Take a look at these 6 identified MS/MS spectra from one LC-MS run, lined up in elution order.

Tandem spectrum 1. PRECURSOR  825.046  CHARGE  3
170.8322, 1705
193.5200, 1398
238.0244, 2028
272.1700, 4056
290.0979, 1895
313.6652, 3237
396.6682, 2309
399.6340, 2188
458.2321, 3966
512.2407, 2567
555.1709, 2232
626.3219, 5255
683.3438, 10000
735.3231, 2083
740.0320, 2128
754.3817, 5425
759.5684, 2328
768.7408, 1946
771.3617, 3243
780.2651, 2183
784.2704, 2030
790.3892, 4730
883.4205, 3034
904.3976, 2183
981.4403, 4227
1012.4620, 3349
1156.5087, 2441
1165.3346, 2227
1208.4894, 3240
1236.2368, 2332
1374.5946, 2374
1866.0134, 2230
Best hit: GAASGPAPGPGPAEEAGSEEAGPAGEPR
P(correct): 0.90
Competing matches: none close
Matched intensity: 52%; Protein's organism: Homo sapiens
Peak assignments:
272.1700  y(2)
313.6652  y(6)^2+
458.2321  y(4)
512.2407  b(7)
626.3219  y(6)
683.3438  y(7)
754.3817  y(8)
883.4205  y(9)
904.3976  y(19)^2+
981.4403  y(21)^2+
1012.4620  y(10)
1156.5087  y(12)

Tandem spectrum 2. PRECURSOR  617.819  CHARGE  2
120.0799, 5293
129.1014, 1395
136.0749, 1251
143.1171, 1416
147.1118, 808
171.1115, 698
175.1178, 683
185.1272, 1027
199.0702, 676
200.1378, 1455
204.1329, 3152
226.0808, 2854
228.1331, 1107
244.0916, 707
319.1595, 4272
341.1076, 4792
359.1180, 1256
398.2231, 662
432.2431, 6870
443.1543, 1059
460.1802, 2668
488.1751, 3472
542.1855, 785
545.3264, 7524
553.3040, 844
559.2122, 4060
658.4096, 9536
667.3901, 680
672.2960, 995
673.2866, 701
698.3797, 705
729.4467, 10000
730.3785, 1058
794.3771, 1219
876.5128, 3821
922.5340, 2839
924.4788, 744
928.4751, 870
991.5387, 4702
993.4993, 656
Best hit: ENDFALIIDGK
P(correct): 0.99
Competing matches: none close
Matched intensity: 77%; Protein's organism: Homo sapiens
Peak assignments:
120.0799  Imm-F
129.1014  y(1)-H2O
147.1118  y(1)
185.1272  int. AL
204.1329  y(2)
226.0808  b(2)-H2O
244.0916  b(2)
319.1595  y(3)
341.1076  b(3)-H2O
359.1180  b(3)
432.2431  y(4)
488.1751  b(4)-H2O
545.3264  y(5)
559.2122  b(5)-H2O
658.4096  y(6)
672.2960  b(6)-H2O
729.4467  y(7)
876.5128  y(8)
991.5387  y(9)

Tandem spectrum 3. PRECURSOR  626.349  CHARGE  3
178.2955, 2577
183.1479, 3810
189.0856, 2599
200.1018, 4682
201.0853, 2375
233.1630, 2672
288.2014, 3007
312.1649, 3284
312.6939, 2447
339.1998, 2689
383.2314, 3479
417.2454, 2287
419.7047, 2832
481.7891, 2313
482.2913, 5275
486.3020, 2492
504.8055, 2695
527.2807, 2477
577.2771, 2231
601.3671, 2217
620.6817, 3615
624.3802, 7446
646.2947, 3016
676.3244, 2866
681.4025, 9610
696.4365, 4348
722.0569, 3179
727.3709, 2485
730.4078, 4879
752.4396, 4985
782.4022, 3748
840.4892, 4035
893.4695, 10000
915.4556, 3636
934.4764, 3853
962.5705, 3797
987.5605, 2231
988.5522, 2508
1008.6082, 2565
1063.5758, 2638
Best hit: TSPYGGLPAAPLAGPALPAR
P(correct): 0.90
Competing matches: none close
Matched intensity: 29%; Protein's organism: Homo sapiens
Peak assignments:
189.0856  b(2)
312.6939  y(6)^2+
339.1998  int. GLPA
481.7891  y(10)^2+
624.3802  y(6)
676.3244  b(7)
681.4025  y(7)
752.4396  y(8)
915.4556  b(10)
962.5705  y(10)
Likely also present: TRLDC(+57.02)PFFGSPIPTLR/3 at m/z 626.33, with y(2) 288.2014, y(4) 486.3020, b(5) 646.2947, y(6) 696.4365, y(8) 840.4892, y(9) 987.5605

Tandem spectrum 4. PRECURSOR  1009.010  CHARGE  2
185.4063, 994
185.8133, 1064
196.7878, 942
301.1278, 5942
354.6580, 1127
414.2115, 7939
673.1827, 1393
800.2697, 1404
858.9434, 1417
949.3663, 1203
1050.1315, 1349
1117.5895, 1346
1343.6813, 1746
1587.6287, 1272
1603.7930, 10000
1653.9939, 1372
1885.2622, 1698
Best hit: YHLPYPEAIFEISYFK
P(correct): 0.90
Competing matches: none close
Matched intensity: 67%; Protein's organism: Homo sapiens
Peak assignments:
301.1278  b(2)
414.2115  b(3)
858.9434  y(14)^2+
1117.5895  y(9)
1343.6813  y(11)
1603.7930  y(13)

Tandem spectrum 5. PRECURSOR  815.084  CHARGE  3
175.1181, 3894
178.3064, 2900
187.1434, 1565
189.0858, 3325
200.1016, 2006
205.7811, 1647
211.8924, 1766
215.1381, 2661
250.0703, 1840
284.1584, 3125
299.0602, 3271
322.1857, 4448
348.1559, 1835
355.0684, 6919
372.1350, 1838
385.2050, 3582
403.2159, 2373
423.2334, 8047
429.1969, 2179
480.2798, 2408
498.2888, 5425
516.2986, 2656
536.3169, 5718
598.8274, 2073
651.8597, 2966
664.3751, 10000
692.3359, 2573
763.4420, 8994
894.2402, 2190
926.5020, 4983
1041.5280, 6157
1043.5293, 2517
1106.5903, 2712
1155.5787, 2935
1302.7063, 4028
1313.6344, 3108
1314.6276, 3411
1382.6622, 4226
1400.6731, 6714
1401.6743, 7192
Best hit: STITIVAEEVSGTNDYVQLTFR
P(correct): 0.99
Competing matches: none close
Matched intensity: 70%; Protein's organism: Homo sapiens
Peak assignments:
175.1181  y(1)
187.1434  int. TI-CO
189.0858  b(2)
215.1381  int. TI
284.1584  b(3)-H2O
322.1857  y(2)
385.2050  b(4)-H2O
403.2159  b(4)
423.2334  y(3)
429.1969  int. VAEE
498.2888  b(5)-H2O
516.2986  b(5)
536.3169  y(4)
664.3751  y(5)
763.4420  y(6)
926.5020  y(7)
1041.5280  y(8)
1155.5787  y(9)
1313.6344  y(11)
1314.6276  y(11) 13C
1382.6622  y(12)-H2O
1400.6731  y(12)
1401.6743  y(12) 13C

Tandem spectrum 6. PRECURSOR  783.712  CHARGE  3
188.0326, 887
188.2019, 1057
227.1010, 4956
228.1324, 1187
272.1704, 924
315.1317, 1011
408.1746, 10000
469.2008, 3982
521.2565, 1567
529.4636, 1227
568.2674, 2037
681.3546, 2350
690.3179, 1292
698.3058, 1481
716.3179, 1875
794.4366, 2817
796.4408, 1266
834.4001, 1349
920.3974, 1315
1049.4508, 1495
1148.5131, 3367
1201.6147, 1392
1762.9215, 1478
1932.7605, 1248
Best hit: EGQGSSAVGFEVPQQDVILPEY
P(correct): 0.90
Competing matches: none close
Matched intensity: 74%; Protein's organism: Homo sapiens
Peak assignments:
227.1010  int. PE
228.1324  int. AVG
315.1317  b(3)
408.1746  y(3)
469.2008  int. PQQD
521.2565  y(4)
568.2674  int. PQQDV
681.3546  int. PQQDVI
698.3058  b(8)-H2O
716.3179  b(8)
920.3974  b(10)
1049.4508  b(11)
1148.5131  b(12)
1201.6147  y(10)

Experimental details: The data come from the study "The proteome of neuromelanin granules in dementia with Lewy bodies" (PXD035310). Sample: Homo sapiens. For digestion, trypsin was used. Instrument: Orbitrap Fusion Lumos (fragmentation by HCD).